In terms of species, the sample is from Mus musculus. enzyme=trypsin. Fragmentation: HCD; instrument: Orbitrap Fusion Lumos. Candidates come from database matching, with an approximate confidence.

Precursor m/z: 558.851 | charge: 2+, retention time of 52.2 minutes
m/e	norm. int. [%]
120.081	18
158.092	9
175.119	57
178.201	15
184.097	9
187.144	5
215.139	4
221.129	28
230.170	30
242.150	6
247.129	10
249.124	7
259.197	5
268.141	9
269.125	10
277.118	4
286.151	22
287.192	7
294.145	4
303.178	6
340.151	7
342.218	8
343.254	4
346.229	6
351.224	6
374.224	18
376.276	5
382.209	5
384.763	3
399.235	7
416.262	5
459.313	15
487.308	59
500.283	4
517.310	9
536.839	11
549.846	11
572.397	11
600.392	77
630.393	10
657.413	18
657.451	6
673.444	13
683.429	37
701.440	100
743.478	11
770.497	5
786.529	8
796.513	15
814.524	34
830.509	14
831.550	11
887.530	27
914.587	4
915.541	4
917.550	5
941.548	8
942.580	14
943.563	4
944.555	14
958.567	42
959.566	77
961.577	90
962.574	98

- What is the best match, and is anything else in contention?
  [TMT6plex]-GSLLTLQR 0.99

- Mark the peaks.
  b5 at 701.440, b4 at 600.392, b3 at 487.308, y1 at 175.119, b5-H2O at 683.429, b6 at 814.524, tag ion at 230.170, y2-NH3 at 286.151, b2 at 374.224, b6-H2O at 796.513, a3 at 459.313, y7 at 830.509, b7 at 942.580, a5 at 673.444, prec-H2O(2+) at 549.846, y6 at 743.478, a4 at 572.397, y5 at 630.393, y4 at 517.310, y1-NH3 at 158.092, a6 at 786.529, b1 at 287.192, y3-NH3 at 399.235, a2 at 346.229, y2 at 303.178, internal LQ at 242.150, y3 at 416.262, a1 at 259.197, internal LT-CO at 187.144, a7 at 914.587, y4-NH3 at 500.283, internal LT at 215.139

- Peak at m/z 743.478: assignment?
  m/z 743.478 is y6: the last 6 residues (LLTLQR), charge 1+.